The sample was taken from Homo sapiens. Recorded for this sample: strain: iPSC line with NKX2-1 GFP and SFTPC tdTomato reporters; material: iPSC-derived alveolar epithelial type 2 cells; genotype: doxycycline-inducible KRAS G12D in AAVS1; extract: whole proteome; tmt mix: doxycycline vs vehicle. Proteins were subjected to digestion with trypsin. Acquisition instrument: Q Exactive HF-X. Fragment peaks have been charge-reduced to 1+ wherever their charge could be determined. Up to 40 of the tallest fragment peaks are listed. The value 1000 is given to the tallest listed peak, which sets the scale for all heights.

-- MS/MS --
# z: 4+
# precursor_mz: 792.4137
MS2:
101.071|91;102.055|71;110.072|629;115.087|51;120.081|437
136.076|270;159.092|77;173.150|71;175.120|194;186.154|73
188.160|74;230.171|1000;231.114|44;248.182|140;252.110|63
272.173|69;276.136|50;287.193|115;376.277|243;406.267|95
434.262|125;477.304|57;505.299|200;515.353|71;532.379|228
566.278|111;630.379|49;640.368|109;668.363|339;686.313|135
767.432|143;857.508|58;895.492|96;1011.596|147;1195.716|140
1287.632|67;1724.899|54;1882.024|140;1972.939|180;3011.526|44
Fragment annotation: 376.277 y1 +K(tmt), 532.379 y2 +R, 1011.596 y6, 1195.716 y8 +AL, 287.193 b1 +(tmt)-G, 434.262 b2 +F, 505.299 b3 +A, 668.363 b4 +Y, 767.432 b5 +V, 895.492 b6 +Q, 515.353 y2-NH3, 630.379 y3-NH3, 857.508 y5-NH3, 406.267 a2, 477.304 a3, 640.368 a4, 252.110 int(HN), 276.136 int(QF), 101.071 immonium Q, 102.055 immonium E, 110.072 immonium H, 120.081 immonium F, 136.076 immonium Y, 230.171 intact tag
Putative peptide: (tmt)-GFAYVQFEDVRDAEDALHNLDRK(tmt) (high, 90%)
Modified residues: a TMT 6/10/11-plex tag on the N-terminus and a TMT 6/10/11-plex tag on K23
Formula: C135[13C]8H218N36[15N]2O43
Share of listed intensity explained: 76%
Bond coverage: 10 of 22
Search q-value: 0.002
From protein: Serine/arginine-rich splicing factor 10 (SRSF10, O75494)
Protein positions: 52-74
Order taken from the database: F7-D15, A16-L17, H18-D21